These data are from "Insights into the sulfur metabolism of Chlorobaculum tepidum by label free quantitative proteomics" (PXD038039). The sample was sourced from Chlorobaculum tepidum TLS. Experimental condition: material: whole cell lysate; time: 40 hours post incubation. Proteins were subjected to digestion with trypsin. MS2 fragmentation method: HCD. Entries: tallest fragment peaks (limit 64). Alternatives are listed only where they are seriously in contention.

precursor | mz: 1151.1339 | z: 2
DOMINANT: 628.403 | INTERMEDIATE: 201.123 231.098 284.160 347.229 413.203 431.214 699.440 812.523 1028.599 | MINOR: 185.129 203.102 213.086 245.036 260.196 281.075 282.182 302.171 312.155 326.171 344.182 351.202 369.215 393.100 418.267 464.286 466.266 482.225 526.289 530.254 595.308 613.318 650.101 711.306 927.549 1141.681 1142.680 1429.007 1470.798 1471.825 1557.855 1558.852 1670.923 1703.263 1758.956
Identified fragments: 628.403 is y6, 699.440 is y7, 413.203 is b4-H2O, 1028.599 is y10, 284.160 is b3-H2O, 231.098 is TE internal, 347.229 is y3, 201.123 is b2, 812.523 is y8, 431.214 is b4, 418.267 is y4, 282.182 is IAP internal, 1558.852 is y15 isotope, 1557.855 is y15, 369.215 is PLAS internal, 1142.680 is y11 isotope, 927.549 is y9, 302.171 is b3, 1670.923 is y16, 526.289 is b5-H2O, 344.182 is LTE internal, 613.318 is b6-H2O, 213.086 is TE-H2O internal, 1141.681 is y11, 260.196 is y2, 326.171 is LTE-H2O internal, 203.102 is TE-CO internal, 185.129 is IA internal
Matches:
  SLTELSLSSNQITDIAPLASLK, 99%
Elemental formula: C100H173N25O36
Calculated monoisotopic mass: 2300.2475 Da
Matched intensity: 80%
Bonds covered: 14 of 21
Species: Chlorobaculum tepidum
Stretches of unproven order: S1-L2, L5-S6, S8-Q11, P17-L18, L21-K22